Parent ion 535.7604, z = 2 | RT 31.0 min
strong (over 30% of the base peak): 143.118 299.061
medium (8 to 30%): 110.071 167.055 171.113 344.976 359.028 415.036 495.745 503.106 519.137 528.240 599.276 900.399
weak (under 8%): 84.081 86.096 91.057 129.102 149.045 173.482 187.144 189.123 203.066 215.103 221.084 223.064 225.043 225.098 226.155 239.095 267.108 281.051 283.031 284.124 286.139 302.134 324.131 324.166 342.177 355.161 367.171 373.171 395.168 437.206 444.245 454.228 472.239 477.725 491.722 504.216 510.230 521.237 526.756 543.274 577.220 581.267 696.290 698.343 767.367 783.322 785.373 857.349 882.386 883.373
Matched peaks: 342.18 y3+; 528.24 y5+; 599.28 y6+; 698.34 y7+; 785.37 y8+; 900.40 y9+; 171.11 b2+; 286.14 b3+; 373.17 b4+; 472.24 b5+; 543.27 b6+; 324.17 y3-H2O+; 510.23 y5-H2O+; 581.27 y6-H2O+; 767.37 y8-H2O+; 882.39 y9-H2O+; 355.16 b4-H2O+; 454.23 b5-H2O+; 143.12 a2+; 444.25 a5+; 526.76 precursor-H2O++; 284.12 int. VDS-H2O; 302.13 int. VDS; 324.13 int. GEH; 395.17 int. AGEH; 110.07 immonium H
Best candidate: AVDSVAGEHSV
Certainty: near certain, 99%
Modifications: none | Elemental formula: C44H71N13O18 | Calculated mass: 1069.5040 Da | Explained intensity: 35% | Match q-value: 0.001 | Protein match: E3 ubiquitin-protein ligase UBR4 (UBR4, Q5T4S7) | Residues: 2901-2911 | Species: Homo sapiens | Measured neutral mass: 1069.506 Da

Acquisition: The sample comes from Homo sapiens. The sample: run type: fraction series; strain: SK-N-MC expressing HLA-A*02:01; material: cells; health: Ewing sarcoma; treatment: interferon gamma; dose: 100 IU/mL; time: 24 h; extract: HLA class I peptides (bb7.2 immunoprecipitation); fraction: 10. The peptides went into the measurement without being digested by a protease. Setup: Orbitrap Fusion, HCD.